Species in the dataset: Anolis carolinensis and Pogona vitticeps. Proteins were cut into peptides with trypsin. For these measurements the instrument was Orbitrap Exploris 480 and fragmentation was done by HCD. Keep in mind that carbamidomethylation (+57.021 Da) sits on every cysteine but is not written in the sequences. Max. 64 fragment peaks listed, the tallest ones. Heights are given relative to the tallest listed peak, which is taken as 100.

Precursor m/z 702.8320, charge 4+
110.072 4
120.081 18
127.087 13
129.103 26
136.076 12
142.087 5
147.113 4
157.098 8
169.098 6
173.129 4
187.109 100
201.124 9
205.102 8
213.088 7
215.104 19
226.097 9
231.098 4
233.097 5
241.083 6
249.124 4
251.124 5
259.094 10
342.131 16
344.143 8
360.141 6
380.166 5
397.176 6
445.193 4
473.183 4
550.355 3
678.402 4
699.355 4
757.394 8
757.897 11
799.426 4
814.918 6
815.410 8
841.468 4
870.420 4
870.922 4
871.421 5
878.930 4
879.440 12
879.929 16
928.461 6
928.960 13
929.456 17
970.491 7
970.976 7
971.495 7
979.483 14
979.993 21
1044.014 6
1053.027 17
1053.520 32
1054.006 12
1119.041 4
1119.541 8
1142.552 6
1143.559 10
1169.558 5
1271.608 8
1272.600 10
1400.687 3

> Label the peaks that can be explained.
y1 +K: 147.113
y5: 678.402
y6 +Y: 841.468
y7 +E: 970.491
y9 +GD: 1142.552
y10 +E: 1271.608
y14(2+): 878.930
y15(2+) +V: 928.461
b2 +DV: 215.104
b3 +E: 344.143
b4 +E: 473.183
y1-H2O: 129.103
y14-NH3(2+): 870.420
y17-NH3(2+): 1044.014
a2: 187.109
a4: 445.193
int. EET-H2O: 342.131
int. EET: 360.141
int. TMF: 380.166
imm. F: 120.081
imm. Y: 136.076
y14-NH3(2+) 13C: 870.922
y14-NH3(2+) 13C2: 871.421
y15(2+) 13C: 928.960
y15(2+) 13C2: 929.456
y7 13C: 971.495
y10 13C: 1272.600

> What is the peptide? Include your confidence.
DVEETMFTVEDLKEGDEYEFRVK
Confidence: 99%

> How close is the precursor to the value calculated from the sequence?
From the calculated m/z, 702.8285, an error of +5.0 ppm follows.